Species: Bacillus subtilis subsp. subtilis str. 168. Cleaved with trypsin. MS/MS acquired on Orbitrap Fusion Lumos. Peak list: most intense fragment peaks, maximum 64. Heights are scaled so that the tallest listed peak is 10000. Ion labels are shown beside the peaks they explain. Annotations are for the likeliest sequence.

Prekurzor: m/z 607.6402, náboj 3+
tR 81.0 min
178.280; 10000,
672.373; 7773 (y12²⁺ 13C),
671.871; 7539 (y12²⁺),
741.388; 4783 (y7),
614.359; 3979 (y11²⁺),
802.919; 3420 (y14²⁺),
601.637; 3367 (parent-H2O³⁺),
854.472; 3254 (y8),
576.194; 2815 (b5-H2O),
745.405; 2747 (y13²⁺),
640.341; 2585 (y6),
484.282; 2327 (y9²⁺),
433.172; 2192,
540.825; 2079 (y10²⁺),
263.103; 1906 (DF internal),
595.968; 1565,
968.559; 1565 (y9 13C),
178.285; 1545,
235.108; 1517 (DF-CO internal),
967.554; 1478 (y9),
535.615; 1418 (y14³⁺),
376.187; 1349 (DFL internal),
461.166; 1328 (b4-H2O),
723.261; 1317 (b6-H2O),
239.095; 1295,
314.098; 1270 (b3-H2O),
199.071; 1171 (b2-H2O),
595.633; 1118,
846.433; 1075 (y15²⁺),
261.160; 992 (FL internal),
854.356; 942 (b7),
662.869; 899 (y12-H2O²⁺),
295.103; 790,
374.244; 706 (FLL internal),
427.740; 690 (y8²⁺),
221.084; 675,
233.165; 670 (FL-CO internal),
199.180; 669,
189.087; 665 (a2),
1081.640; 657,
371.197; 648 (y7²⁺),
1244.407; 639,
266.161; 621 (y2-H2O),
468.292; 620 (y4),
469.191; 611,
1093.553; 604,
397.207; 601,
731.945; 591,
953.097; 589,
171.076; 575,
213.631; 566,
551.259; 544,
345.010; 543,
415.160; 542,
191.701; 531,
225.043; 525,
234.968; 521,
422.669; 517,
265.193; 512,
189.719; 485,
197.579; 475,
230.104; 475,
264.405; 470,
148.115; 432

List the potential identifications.
ESDFDFLLLTGDIAHK
Reliability: 0.99